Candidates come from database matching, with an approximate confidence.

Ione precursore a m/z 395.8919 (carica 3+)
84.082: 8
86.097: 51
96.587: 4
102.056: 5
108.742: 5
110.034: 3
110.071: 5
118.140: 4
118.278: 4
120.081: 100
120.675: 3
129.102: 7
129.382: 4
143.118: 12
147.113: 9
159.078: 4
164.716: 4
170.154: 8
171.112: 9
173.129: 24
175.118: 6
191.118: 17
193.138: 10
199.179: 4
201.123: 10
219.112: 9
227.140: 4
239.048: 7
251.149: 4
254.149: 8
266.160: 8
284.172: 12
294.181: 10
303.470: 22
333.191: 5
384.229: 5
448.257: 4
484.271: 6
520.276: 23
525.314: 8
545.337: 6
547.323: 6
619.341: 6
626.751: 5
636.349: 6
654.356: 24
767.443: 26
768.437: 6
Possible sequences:
1) FASLIEQLHK	near certain, 99%
Error: -1.3 ppm
Intensity explained: 70%
Bond coverage: 7 of 9
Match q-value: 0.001
From protein: LD29223p (par-6, O97111)
Location: 47-56
Organism: Drosophila melanogaster
Measured neutral mass: 1184.654 Da
Interpreted peaks: 84.082 [imm K-NH3] | 86.097 [imm L/I] | 102.056 [imm E] | 110.071 [imm H] | 120.081 [imm F] | 129.102 [y1-H2O] | 147.113 [y1] | 159.078 [int(AS)] | 173.129 [int(SL-CO)] | 191.118 [a2] | 201.123 [int(SL)] | 219.112 [b2] | 251.149 [int(LH)] | 266.160 [y2-H2O] | 284.172 [y2] | 294.181 [y7+++] | 384.229 [y6++] | 520.276 [b9++] | 525.314 [y4] | 636.349 [y5-H2O] | 654.356 [y5] | 767.443 [y6]

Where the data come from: The specimen is from Drosophila melanogaster. Recorded for this sample: material: cultured cells; medium: Schneider's Drosophila medium; time: 48 h. Proteins were digested with trypsin. The measurements used Q Exactive HF as the mass spectrometer and HCD for fragmentation.